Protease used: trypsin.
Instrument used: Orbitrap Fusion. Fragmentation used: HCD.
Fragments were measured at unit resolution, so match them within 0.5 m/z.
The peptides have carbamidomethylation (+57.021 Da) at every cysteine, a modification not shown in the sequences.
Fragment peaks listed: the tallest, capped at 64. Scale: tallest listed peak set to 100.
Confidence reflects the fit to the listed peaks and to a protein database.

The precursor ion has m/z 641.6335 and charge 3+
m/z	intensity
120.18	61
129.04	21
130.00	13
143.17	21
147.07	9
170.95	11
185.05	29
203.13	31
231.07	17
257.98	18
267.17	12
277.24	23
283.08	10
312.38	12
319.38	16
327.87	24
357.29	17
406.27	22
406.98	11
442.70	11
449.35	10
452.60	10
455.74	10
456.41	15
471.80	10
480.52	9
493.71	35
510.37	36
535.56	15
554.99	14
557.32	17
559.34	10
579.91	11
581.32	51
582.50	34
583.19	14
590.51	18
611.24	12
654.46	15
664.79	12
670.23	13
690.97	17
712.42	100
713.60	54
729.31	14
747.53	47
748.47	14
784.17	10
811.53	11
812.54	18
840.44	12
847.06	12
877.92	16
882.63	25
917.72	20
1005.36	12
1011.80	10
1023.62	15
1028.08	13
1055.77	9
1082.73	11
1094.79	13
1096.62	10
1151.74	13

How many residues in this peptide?
17 residues.

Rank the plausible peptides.
- ETGGKEYFEAVMASFEK, almost certain, 99%

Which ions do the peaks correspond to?
imm F at 120.18 | y1 at 147.07 | a2 at 203.13 | y3-17 or y7^2 at 406.27 | y4 at 510.37 | y10^2 at 579.91 | y5 at 581.32 | y6 at 712.42 | y6 13C at 713.60 | y7 at 811.53 | y15^2 at 847.06 | y8 at 882.63

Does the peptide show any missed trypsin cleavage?
1, namely after K5.

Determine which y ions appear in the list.
y1, y4, y5, y6, y7, y8, y10 and y15.

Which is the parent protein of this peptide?
Glutamine synthetase (BK022_12005, A0A1S1P797), residues 240 to 256 (other genes whose proteins hold it: 1).